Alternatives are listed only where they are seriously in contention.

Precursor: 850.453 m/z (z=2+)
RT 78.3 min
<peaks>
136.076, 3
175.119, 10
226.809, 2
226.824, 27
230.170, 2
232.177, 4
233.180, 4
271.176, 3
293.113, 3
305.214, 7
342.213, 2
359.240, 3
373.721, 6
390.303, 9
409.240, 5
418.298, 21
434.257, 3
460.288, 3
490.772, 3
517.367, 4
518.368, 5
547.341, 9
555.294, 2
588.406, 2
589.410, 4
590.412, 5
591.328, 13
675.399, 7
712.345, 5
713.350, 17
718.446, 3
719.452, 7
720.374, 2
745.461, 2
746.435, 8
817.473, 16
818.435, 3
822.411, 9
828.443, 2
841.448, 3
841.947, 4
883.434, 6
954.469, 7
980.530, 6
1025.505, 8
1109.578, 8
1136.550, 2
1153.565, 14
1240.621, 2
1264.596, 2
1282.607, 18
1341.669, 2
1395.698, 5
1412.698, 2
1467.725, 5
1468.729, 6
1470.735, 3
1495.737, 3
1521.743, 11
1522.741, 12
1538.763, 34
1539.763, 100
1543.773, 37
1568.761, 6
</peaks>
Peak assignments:
ion	m/z
y1 +R	175.119
y3 +AL	359.240
y4 +T	460.288
y5 +M	591.328
y6 +E	720.374
y7 +Y	883.434
y8 +A	954.469
y9 +A	1025.505
y10 +Q	1153.565
y11 +E	1282.607
b1 +[TMTpro]-L	418.298
b2 +E	547.341
b3 +Q	675.399
b4 +A	746.435
b5 +A	817.473
b6 +Y	980.530
b7 +E	1109.578
b8 +M	1240.621
b9 +T	1341.669
b10 +A	1412.698
y2-NH3	271.176
y3-NH3	342.213
y11-H2O	1264.596
a1	390.303
a4	718.446
parent-H2O++	841.448
parent-NH3++	841.947
Imm-Y	136.076
whole tag	305.214
Candidate peptides:
* [TMTpro]-LEQAAYEMTALR - 0.99
Mods: a TMTpro tag on the N-terminus
Molecular formula: C68[13C]7H123N17[15N]2O23S
Calculated monoisotopic mass: 1698.8935 Da
Explained intensity: 36%
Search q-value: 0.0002

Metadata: Proteins were digested with trypsin. For these measurements the instrument was Orbitrap Fusion Lumos.